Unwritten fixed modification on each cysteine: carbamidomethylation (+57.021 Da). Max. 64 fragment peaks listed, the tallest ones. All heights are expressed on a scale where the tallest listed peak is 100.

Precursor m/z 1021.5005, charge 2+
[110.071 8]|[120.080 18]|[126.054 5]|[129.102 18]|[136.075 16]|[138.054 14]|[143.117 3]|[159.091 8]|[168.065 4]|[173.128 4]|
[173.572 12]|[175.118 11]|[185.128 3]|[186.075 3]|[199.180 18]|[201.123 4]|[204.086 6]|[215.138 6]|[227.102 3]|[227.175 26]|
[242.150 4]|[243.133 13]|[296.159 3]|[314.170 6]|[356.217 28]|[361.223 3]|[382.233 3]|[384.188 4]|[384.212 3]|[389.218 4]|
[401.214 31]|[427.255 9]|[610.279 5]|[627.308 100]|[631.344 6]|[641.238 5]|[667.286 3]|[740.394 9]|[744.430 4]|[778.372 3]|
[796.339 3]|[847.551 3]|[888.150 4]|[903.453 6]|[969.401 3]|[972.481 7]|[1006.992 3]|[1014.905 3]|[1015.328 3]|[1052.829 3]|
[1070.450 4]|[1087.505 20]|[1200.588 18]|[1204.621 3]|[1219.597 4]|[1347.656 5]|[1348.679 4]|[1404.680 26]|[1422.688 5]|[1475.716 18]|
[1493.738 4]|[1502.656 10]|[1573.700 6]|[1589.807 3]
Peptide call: ILELAGFLDS[Phospho]YIPEPER
Certainty: 99%
PTMs: phosphorylation on S10; Elemental formula: C91H141N20O31P; Precursor mass error: +2.7 ppm; Share of listed intensity explained: 73%; Order not shown by the fragments: G6-F7, L8-D9, P13-E14, P15-E16
Peak assignments: 120.080: immonium F; 136.075: immonium Y; 175.118: y1; 185.128: internal LA; 199.180: a2; 215.138: internal LE-CO; 227.102: internal PE; 227.175: b2; 242.150: internal LAG; 243.133: internal LE; 296.159: internal ELA-H2O; 314.170: internal ELA; 356.217: b3; 384.188: y3-NH3; 389.218: internal LAGF; 401.214: y3; 427.255: internal LELA; 610.279: y5-NH3; 627.308: y5; 740.394: y6; 744.430: b7; 903.453: y7; 1070.450: y8; 1087.505: y9-H3PO4; 1200.588: y10-H3PO4; 1204.621: b11-H3PO4; 1347.656: y11-H3PO4; 1348.679: y11-H3PO4 iso1; 1404.680: y12-H3PO4; 1475.716: y13-H3PO4; 1502.656: y12; 1573.700: y13

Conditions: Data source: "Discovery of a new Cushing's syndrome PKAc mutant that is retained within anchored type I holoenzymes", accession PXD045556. Species listed for the study: Escherichia coli and Homo sapiens. This study characterises a Cushing's syndrome driver mutation in the PKA catalytic subunit (PKAc W196G). These runs measure autophosphorylation of wild-type and W196G PKAc proteins purified from E. coli, comparing tryptic digests of the two forms by quantitative mass spectrometry. Sample details: material: purified recombinant PKA catalytic subunit; genotype: PKAc W196G; method: nano-LC C18, Orbitrap Fusion, HCD DDA.